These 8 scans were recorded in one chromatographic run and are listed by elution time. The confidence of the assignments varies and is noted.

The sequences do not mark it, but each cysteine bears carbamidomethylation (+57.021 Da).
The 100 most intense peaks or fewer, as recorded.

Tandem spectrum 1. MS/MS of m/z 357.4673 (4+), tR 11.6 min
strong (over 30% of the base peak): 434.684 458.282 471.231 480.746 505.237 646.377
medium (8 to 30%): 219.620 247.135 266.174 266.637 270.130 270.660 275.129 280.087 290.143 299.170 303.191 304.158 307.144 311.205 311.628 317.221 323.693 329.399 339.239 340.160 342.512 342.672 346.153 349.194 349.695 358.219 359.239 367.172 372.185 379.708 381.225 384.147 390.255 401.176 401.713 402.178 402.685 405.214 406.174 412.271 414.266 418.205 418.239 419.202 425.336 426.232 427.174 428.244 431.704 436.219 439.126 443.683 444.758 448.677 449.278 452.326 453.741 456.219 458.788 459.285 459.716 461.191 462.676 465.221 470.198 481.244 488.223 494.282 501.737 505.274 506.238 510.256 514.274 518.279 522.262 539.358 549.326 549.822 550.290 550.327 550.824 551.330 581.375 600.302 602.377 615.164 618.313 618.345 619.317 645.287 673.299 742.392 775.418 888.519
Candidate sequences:
  SLKPLLEPHHKK	fairly confident, 90%
Calculated monoisotopic mass: 1425.8456 Da
Residues the ladder does not order: S1-L5, H10-K12
Identified fragments:
311.205: b3-H2O
323.693: y5++
379.708: y6-NH3++
412.271: y3
444.758: y7++
539.358: b5
549.326: y4
550.327: y4 M+1
646.377: y5
775.418: y6
888.519: y7

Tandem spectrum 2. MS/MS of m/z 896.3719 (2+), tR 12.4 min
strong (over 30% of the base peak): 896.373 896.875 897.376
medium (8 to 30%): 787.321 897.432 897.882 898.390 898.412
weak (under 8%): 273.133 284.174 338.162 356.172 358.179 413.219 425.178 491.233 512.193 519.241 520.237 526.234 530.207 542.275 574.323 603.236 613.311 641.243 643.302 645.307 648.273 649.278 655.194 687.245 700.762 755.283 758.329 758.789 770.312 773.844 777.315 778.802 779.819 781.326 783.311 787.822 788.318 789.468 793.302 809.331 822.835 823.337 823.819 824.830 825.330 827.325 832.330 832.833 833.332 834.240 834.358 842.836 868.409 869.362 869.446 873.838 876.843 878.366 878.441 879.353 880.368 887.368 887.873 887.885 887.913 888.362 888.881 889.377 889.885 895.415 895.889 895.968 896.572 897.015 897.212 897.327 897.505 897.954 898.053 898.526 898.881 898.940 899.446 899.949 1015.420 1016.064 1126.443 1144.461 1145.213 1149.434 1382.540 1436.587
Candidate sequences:
  FAHYEEEQDTEEHK	confident, 98%
Calculated monoisotopic mass: 1790.7384 Da
Residues the ladder does not order: E7-Q8, T10-E11
Identified fragments:
284.174: y2
338.162: b3-H2O
356.172: b3
413.219: y3
519.241: b4
643.302: y5
648.273: b5
649.278: b5 M+1
758.329: y6
777.315: b6
778.802: y12-NH3++
787.321: y12++
787.822: y12++ M+1
788.318: y12++ M+2
822.835: y13++
823.337: b13++
869.362: y7-NH3
887.368: p-H2O++
887.873: p-NH3++
888.362: b7-H2O
896.373: p++
896.875: p++ M+1
1015.420: y8
1126.443: y9-H2O
1144.461: y9
1149.434: b9
1436.587: y11

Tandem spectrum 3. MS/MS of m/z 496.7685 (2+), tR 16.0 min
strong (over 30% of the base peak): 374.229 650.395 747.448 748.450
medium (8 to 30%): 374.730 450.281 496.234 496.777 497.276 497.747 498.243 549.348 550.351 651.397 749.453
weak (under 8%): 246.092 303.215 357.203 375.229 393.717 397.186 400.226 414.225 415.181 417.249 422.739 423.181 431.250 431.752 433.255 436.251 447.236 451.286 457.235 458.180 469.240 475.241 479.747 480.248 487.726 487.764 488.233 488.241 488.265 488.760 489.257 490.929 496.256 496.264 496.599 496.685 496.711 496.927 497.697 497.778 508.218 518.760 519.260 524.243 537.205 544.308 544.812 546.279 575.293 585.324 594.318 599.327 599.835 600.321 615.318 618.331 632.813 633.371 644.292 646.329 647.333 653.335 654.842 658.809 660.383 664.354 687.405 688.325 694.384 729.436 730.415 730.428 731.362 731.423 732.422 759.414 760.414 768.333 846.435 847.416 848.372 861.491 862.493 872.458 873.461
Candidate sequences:
  MNPTVFKR	confident, 99%
Calculated monoisotopic mass: 991.5273 Da
Residues the ladder does not order: K7-R8
Identified fragments:
246.092: b2
303.215: y2
374.229: y6++
374.730: y6++ M+1
375.229: y6++ M+2
422.739: y7-NH3++
431.250: y7++
433.255: y3-NH3
450.281: y3
451.286: y3 M+1
487.764: p-H2O++
549.348: y4
550.351: y4 M+1
633.371: y5-NH3
650.395: y5
651.397: y5 M+1
729.436: y6-H2O
730.428: y6-NH3
747.448: y6
748.450: y6 M+1
749.453: y6 M+2
861.491: y7
862.493: y7 M+1

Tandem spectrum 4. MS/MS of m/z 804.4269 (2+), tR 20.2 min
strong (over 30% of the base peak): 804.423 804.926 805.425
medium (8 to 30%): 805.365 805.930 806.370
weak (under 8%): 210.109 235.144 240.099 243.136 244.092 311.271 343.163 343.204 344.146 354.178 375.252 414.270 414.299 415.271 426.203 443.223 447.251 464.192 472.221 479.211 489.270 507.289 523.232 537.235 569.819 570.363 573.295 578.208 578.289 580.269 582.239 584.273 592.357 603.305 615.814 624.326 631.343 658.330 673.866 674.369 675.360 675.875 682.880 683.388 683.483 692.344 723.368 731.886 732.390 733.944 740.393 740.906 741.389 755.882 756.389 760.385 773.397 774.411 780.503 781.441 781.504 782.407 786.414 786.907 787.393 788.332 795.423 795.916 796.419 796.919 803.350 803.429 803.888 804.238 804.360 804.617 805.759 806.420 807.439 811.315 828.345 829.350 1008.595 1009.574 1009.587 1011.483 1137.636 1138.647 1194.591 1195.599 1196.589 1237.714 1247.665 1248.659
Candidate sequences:
  GADQVENNPLRPGLK	confident, 98%
Calculated monoisotopic mass: 1606.8427 Da
Residues the ladder does not order: G1-A2, Q4-V5, P9-L10, P12-K15
Identified fragments:
244.092: b3
414.270: y4
415.271: y4 M+1
570.363: y5
582.239: b6-H2O
673.866: y12-H2O++
674.369: y12-NH3++
682.880: y12++
731.886: y13-NH3++
732.390: y13-NH3++ M+1
740.393: y13++
780.503: y7
781.504: y7 M+1
795.423: p-H2O++
795.916: p-NH3++
796.419: p-NH3++ M+1
796.919: p-NH3++ M+2
804.423: p++
804.926: p++ M+1
805.425: p++ M+2
805.930: p++ M+3
811.315: b8-NH3
828.345: b8
829.350: b8 M+1
1008.595: y9
1137.636: y10
1138.647: y10 M+1
1194.591: b11
1195.599: b11 M+1

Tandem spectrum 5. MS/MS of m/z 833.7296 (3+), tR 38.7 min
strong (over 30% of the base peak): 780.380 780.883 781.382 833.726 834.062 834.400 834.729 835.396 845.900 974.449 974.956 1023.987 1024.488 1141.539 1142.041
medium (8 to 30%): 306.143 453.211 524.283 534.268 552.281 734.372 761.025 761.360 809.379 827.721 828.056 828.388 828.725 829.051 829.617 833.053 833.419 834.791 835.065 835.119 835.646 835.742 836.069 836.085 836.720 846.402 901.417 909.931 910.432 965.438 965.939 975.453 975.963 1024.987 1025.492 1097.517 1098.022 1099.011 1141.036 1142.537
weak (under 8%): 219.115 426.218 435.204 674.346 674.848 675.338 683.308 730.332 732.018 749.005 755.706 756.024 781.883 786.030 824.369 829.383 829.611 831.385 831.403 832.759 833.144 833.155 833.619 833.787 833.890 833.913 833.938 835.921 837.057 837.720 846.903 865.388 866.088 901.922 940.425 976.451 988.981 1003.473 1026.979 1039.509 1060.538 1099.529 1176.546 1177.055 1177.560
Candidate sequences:
  FASFVEQMPDEKLNEPFVDEK	fairly confident, 90%
Calculated monoisotopic mass: 2498.1675 Da
Residues the ladder does not order: F1-A2, P9-D10, E11-E15, P16-K21
Identified fragments:
219.115: b2
306.143: b3
435.204: b4-H2O
453.211: b4
524.283: a5
534.268: b5-H2O
552.281: b5
674.346: y11++
674.848: y11++ M+1
732.018: y18+++
734.372: y6
761.025: y19+++
761.360: y19+++ M+1
780.380: y13++
780.883: y13++ M+1
781.382: a7
809.379: b7
827.721: p-H2O+++
828.056: p-H2O+++ M+1
828.388: p-H2O+++ M+2
828.725: p-H2O+++ M+3
833.726: p+++
845.900: y14++
846.402: y14++ M+1
846.903: y14++ M+2
901.417: y15-NH3++
901.922: y15-NH3++ M+1
909.931: y15++
910.432: y15++ M+1
940.425: b8
965.438: y16-H2O++
965.939: y16-H2O++ M+1
974.449: y16++
974.956: y16++ M+1
975.453: y16++ M+2
975.963: y16++ M+3
1023.987: y17++
1024.488: y17++ M+1
1024.987: y17++ M+2
1025.492: y17++ M+3
1097.517: y18++
1098.022: y18++ M+1
1141.036: y19++
1141.539: y19++ M+1
1142.041: y19++ M+2
1142.537: y19++ M+3

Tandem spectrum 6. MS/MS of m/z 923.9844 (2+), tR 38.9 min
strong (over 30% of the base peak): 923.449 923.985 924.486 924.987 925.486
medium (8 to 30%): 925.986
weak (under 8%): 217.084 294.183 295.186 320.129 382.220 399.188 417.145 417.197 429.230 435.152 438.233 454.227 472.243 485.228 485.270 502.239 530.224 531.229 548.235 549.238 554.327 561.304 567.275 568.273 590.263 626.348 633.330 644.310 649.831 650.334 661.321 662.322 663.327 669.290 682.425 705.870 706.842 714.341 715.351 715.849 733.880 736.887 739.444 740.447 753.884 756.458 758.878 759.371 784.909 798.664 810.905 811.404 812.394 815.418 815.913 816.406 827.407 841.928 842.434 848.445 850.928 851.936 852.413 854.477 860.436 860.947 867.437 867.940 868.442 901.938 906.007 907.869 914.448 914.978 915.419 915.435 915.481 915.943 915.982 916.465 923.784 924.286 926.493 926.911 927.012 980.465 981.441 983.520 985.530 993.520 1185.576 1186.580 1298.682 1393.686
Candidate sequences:
  ILNLGDLKEHFEGFSK	confident, 99%
Calculated monoisotopic mass: 1845.9625 Da
Residues the ladder does not order: G5-D6, E9-H10, F14-S15
Identified fragments:
438.233: y4
567.275: y5
626.348: b6
714.341: y6
733.880: b13++
739.444: b7
740.447: b7 M+1
753.884: y13++
810.905: y14++
811.404: y14++ M+1
841.928: b15-H2O++
842.434: b15-H2O++ M+1
850.928: b15++
867.437: y15++
867.940: y15++ M+1
868.442: y15++ M+2
914.978: p-H2O++
915.481: p-NH3++
915.982: p-NH3++ M+1
923.985: p++
924.486: p++ M+1
924.987: p++ M+2
925.486: p++ M+3
980.465: y8
1393.686: y12

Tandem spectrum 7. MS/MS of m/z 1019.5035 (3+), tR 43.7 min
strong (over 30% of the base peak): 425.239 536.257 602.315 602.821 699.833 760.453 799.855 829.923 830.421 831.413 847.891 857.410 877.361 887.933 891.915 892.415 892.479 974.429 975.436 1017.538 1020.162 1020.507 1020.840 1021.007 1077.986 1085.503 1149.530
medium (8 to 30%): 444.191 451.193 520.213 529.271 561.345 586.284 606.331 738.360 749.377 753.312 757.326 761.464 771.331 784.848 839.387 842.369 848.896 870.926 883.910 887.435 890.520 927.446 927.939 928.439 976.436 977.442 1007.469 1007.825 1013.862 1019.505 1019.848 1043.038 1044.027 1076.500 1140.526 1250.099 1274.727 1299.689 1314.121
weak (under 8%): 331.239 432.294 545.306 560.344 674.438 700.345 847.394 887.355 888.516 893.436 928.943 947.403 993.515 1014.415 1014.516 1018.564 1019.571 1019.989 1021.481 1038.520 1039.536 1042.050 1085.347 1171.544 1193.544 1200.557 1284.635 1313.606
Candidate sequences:
  TPDHNYFVPVLDPSEAAWEQSLQTLAK	tentative, 45%
  TPDHNYFVPVIDPSEAAWEQSLQTLAK	tentative, 45%
Identified fragments under the best match:
331.239: y3
425.239: int. PVLD
444.191: int. WEQ
451.193: b4
536.257: b9++
560.344: y5
602.315: y10++
602.821: y10++ M+1
699.833: b12++
760.453: y7
829.923: y15++
830.421: y15++ M+1
847.394: b15-H2O++
847.891: b15-NH3++
887.435: y16++
888.516: y8
891.915: b16++
892.415: b16++ M+1
927.446: b17++
974.429: b8
975.436: b8 M+1
976.436: b8 M+2
993.515: y18++
1017.538: y9
1019.505: p+++
1019.848: p+++ M+1
1042.050: y19++
1076.500: b19-NH3++
1140.526: b20-NH3++

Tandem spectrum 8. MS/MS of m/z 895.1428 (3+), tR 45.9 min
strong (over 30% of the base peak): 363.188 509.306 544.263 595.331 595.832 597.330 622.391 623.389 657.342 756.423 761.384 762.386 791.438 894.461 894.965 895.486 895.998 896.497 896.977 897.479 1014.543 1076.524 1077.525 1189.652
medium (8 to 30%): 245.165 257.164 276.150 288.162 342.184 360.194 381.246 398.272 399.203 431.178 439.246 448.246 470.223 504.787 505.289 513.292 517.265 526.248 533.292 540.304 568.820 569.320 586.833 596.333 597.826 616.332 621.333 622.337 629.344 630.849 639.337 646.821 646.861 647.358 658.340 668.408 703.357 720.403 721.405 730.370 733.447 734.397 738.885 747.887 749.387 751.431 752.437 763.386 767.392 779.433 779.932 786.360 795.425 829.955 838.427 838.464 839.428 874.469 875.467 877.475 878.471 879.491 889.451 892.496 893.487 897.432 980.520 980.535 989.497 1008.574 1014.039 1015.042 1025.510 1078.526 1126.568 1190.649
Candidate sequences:
  LTEAELPDGVTPSLAPLSTAVGEIFR	fairly confident, 90%
Calculated monoisotopic mass: 2682.4116 Da
Residues the ladder does not order: L1-E5, P7-G9, P12-L14, P16-T19, G22-R26
Identified fragments:
431.178: int. TEAE
470.223: int. PDGVT
526.248: b5-H2O
544.263: b5
595.331: y11++
595.832: y11++ M+1
596.333: y11++ M+2
621.333: y5
622.337: y5 M+1
629.344: a6
630.849: y12++
639.337: b6-H2O
657.342: b6
658.340: b6 M+1
720.403: y6
721.405: y6 M+1
779.433: y15++
779.932: y15++ M+1
791.438: y7
829.955: y16++
874.469: y8-H2O
875.467: y8-H2O M+1
879.491: y17++
1014.039: y20++
1025.510: b10
1126.568: b11
1189.652: y11
1190.649: y11 M+1

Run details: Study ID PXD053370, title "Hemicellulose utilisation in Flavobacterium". Biological source: Flavobacterium sp. F52. The sample: strain: DSM2064 (UW101); material: whole cells; medium: minimal A medium with xyloglucan. The protein sample was treated with trypsin for digestion. Acquired on Orbitrap Fusion.